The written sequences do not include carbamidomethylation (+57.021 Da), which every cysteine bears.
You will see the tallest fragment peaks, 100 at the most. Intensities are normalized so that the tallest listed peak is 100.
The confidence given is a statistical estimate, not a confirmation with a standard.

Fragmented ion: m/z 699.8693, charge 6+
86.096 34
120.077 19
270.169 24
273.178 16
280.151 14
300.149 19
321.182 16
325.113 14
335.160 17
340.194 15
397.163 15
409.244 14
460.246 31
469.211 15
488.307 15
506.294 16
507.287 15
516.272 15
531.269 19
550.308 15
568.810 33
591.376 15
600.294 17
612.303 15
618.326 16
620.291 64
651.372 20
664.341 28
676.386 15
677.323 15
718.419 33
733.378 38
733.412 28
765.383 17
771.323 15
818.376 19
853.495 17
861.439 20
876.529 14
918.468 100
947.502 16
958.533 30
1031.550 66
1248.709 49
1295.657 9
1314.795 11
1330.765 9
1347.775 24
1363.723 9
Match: FITQWGEESSGSSPLPGQFTVPHSLALVPLLGQLCVADR, 60%
Measured neutral mass: 4193.172 Da
Peaks accounted for:
immonium L/I	86.096
y9^2+	516.272
PGQFT internal	531.269
y5	620.291
y13-18^2+	718.419
b6	733.378
y7	861.439
y8	918.468
y9	1031.550

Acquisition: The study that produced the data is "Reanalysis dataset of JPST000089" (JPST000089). In terms of species, the sample is from Homo sapiens. Sample conditions: strain: TIG-120; material: dermal fibroblast cells. Protease used: trypsin. These spectra were measured on TripleTOF 5600.